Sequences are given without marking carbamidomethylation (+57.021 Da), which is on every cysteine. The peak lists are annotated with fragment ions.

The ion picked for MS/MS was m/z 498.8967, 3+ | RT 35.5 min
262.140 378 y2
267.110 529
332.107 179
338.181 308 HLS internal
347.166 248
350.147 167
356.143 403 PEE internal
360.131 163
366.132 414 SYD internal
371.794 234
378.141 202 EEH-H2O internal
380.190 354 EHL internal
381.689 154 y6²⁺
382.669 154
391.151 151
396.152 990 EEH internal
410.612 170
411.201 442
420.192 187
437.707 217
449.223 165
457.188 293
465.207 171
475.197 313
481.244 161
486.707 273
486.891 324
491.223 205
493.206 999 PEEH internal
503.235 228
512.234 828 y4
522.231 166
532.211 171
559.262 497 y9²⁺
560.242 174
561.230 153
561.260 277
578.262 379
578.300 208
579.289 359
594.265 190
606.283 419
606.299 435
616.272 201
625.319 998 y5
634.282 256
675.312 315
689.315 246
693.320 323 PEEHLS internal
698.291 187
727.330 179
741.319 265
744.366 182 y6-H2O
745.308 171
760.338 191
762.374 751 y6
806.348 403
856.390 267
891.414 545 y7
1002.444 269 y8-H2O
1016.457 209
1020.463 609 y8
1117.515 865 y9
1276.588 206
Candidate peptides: {"EFTPEEHLSYDK": "99%"}
Modified residues: none
Precursor error: +0.6 ppm
Cleavages seen: 7 of 11
From protein: Globin domain-containing protein (LOC116044345, A0A8D0D396)
Position in protein: 118-129
Residues whose order the peaks leave open: E1-T3, S9-Y10, D11-K12

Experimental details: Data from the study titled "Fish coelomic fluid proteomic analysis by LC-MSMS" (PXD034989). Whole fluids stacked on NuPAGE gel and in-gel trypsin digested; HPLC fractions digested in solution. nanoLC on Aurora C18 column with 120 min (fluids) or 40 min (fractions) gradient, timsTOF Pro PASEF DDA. Proteins were subjected to digestion with trypsin. Data were collected on timsTOF Pro.